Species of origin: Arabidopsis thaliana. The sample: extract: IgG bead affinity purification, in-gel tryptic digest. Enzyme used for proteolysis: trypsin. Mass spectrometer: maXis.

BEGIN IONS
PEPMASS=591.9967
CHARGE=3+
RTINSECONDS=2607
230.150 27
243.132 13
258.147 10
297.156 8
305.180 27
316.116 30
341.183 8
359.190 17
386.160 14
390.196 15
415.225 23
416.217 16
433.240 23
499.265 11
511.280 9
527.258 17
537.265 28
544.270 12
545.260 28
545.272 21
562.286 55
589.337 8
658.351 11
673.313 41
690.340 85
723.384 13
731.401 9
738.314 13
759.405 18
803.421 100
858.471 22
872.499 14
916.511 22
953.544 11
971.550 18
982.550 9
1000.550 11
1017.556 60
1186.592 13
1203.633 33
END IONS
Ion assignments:
ion	m/z
y(2)-H2O	230.150
internal-LE	243.132
y(3)	305.180
internal-ETK-H2O	341.183
internal-ETK	359.190
y(4)-H2O	415.225
y(4)-NH3	416.217
y(4)	433.240
y(5)-H2O	544.270
y(5)-NH3	545.260
internal-ETKW	545.272
y(5)	562.286
y(6)-NH3	673.313
y(6)	690.340
y(7)	803.421
b(7)	858.471
y(8)	916.511
b(8)-H2O	953.544
b(8)	971.550
y(9)	1017.556
y(10)	1203.633
Candidate: VLETKWTLLQEQGTK [99%]
Chemical formula: C80H132N20O25 | Calculated monoisotopic mass: 1772.9672 Da | Error: +0.6 ppm | Explained intensity: 72% | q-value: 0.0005 | Protein match: Keratin, type II cytoskeletal 6A (KRT6A, P02538) | Protein positions: 190-204 | Order not fixed by the main ion series: V1-K5, G13-K15